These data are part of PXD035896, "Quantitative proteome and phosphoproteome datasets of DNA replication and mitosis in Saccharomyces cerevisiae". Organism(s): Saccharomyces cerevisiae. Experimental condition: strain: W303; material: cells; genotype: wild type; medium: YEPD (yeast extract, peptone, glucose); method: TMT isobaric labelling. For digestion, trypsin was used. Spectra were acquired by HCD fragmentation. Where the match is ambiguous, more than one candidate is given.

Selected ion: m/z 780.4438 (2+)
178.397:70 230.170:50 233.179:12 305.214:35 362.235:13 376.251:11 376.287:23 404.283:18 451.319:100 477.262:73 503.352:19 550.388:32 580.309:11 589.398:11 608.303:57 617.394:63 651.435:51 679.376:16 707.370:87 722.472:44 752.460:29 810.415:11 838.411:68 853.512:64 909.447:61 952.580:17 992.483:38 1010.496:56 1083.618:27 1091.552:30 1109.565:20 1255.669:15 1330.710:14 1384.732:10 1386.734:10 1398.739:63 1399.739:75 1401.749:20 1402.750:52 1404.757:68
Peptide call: [TMTpro]-GDMVMATVK[TMTpro]
Estimated confidence: high
Molecular formula: C55[13C]14H120N12[15N]4O19S2
Monoisotopic mass: 1558.8708 Da
Intensity explained: 59%
Bond coverage: 8 of 8
Taxon: Saccharomyces cerevisiae
Measured neutral mass: 1558.873 Da
Stretches of unproven order: none
Ions assigned:
451.319	y1
707.370	b4
477.262	b2
838.411	b5
853.512	y5
909.447	b6
608.303	b3
1010.496	b7
651.435	y3
722.472	y4
992.483	b7-H2O
305.214	cleaved tag
550.388	y2
1091.552	b8-H2O
1083.618	y7
1109.565	b8
952.580	y6
679.376	a4
362.235	b1
580.309	a3
810.415	a5